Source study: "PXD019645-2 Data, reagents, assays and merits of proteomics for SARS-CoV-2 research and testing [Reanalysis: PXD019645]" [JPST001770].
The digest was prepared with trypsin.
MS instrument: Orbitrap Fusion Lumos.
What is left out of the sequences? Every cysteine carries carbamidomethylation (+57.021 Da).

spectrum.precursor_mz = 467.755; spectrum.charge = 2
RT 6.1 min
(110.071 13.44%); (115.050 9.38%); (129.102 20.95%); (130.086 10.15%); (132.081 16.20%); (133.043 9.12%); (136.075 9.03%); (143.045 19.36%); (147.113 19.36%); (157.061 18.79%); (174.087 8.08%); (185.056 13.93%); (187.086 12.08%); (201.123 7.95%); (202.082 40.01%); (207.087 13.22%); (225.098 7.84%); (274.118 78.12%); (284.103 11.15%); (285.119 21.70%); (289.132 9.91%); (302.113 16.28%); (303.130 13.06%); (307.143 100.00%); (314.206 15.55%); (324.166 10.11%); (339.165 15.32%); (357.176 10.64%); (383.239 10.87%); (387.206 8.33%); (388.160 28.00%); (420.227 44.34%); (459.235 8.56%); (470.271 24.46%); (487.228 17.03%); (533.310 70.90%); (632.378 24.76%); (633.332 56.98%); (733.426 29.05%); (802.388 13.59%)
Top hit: SNTVLICK
Conf.: secure
PTMs: only the fixed ones
Chemical formula: C39H71N11O13S
Calculated monoisotopic mass: 933.4954 Da
Matched intensity: 53%
Bond coverage: 6 of 7
Observed mass: 933.495 Da
Stretches of unproven order: S1-N2
Fragment assignments:
| m/z | ion |
|---|---|
| 147.113 | y1 |
| 307.143 | y2 |
| 420.227 | y3 |
| 533.310 | y4 |
| 632.378 | y5 |
| 733.426 | y6 |
| 202.082 | b2 |
| 303.130 | b3 |
| 129.102 | y1-H2O |
| 130.086 | y1-NH3 |
| 289.132 | y2-H2O |
| 185.056 | b2-NH3 |
| 285.119 | b3-H2O |
| 174.087 | a2 |
| 201.123 | int TV |
| 314.206 | int TVL |
| 387.206 | int LIC |
| 133.043 | C(cam) immonium |